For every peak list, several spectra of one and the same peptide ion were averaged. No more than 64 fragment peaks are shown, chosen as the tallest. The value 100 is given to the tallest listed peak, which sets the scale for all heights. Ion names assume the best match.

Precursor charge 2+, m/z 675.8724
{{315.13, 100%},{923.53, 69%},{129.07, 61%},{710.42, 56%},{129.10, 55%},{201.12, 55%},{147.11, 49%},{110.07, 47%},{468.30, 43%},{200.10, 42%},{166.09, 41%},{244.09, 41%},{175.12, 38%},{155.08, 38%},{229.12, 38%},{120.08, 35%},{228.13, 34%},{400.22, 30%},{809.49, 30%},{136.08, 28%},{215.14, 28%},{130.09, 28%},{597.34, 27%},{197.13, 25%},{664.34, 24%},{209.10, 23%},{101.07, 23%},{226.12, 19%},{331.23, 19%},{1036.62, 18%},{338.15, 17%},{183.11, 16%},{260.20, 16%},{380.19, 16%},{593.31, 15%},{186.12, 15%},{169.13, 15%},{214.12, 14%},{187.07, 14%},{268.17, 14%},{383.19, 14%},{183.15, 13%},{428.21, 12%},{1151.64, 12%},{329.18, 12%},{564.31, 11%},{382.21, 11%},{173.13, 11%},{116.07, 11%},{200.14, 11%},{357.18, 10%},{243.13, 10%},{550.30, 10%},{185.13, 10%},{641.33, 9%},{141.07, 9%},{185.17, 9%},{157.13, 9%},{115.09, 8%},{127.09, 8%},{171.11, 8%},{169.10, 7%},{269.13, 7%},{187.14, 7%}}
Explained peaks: 315.13 b4, 923.53 y8, 129.07 b2, 710.42 y6, 129.10 y1-H2O, 201.12 internal-DI-CO, 147.11 y1, 110.07 immonium H, 468.30 y4, 200.10 b3, 244.09 internal-GAD, 229.12 internal-DI, 228.13 internal-IN, 400.22 a5, 809.49 y7, 215.14 internal-LE-CO, 130.09 y1-NH3, 597.34 y5, 209.10 internal-HA, 101.07 a2, 331.23 y3, 1036.62 y9, 338.15 internal-EHA, 260.20 y2, 380.19 internal-LEH, 186.12 internal-NV-CO, 214.12 internal-NV, 187.07 internal-AD, 428.21 b5, 1151.64 y10, 200.14 internal-IN-CO, 357.18 internal-GADI, 243.13 internal-LE, 185.13 internal-AL, 641.33 b7, 157.13 internal-AL-CO
Interpretation: AGADINVLEHALK
Estimated probability: 99%
Chemical formula: C59H99N17O19
Calculated mass: 1349.7303 Da
Share of listed intensity explained: 70%
Backbone bonds with an ion: 11 of 12
Protein: tRNA-dihydrouridine(20/20a) synthase (dusA, P32695)
Organism: Escherichia coli
Order taken from the database: A1-G2

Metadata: Sampled organism(s): Escherichia coli. Ion dissociation was performed by HCD.